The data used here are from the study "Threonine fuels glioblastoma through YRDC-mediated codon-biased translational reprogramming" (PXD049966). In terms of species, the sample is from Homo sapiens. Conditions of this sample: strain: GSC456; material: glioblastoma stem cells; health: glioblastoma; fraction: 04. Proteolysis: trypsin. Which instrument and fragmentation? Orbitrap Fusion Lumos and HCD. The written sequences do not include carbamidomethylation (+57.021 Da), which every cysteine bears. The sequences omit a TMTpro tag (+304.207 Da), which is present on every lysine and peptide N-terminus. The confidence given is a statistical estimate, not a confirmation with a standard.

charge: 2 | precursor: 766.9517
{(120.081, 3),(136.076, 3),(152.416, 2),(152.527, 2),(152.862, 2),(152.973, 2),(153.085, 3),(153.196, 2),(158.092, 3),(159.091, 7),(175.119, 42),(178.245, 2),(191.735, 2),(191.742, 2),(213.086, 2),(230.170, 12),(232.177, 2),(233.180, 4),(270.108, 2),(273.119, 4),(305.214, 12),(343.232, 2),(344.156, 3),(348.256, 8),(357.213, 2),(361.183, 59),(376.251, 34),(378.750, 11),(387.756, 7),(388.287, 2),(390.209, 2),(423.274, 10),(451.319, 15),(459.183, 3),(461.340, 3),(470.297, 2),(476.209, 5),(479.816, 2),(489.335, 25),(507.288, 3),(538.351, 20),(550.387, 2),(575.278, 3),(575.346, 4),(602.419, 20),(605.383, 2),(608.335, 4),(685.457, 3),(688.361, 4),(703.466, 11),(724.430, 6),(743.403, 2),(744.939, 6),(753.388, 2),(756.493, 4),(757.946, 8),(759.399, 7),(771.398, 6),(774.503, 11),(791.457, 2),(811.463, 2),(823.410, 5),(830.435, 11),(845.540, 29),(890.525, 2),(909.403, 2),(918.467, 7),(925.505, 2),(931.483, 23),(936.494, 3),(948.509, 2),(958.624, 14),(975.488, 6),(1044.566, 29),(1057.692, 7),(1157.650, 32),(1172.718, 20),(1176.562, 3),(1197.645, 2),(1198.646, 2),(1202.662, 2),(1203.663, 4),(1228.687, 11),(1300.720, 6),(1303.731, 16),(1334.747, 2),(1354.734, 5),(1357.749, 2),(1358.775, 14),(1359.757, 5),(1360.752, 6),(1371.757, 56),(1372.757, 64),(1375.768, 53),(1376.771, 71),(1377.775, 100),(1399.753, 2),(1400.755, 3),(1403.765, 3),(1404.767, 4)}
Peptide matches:
1) AILTAAIVDADR, confident
PTMs: only the fixed ones
Calculated mass: 1531.8894 Da
Bonds covered: 10 of 11
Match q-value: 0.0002
Observed mass: 1531.889 Da
Residues whose order the peaks leave open: A10-D11
Peak assignments: y1-NH3 = 158.092, y1 = 175.119, y2-NH3 = 273.119, tag ion = 305.214, y3-NH3 = 344.156, a1 = 348.256, int(LTAA) = 357.213, y3 = 361.183, b1 = 376.251, y4-NH3 = 459.183, a2 = 461.340, y4 = 476.209, b2 = 489.335, y5 = 575.278, b3 = 602.419, b4-H2O = 685.457, y6 = 688.361, b4 = 703.466, b5-H2O = 756.493, precursor-H2O++ = 757.946, y7 = 759.399, b5 = 774.503, y8 = 830.435, b6 = 845.540, y9 = 931.483, b7 = 958.624, y10 = 1044.566, b8 = 1057.692, y11 = 1157.650, b9 = 1172.718, b11 = 1358.775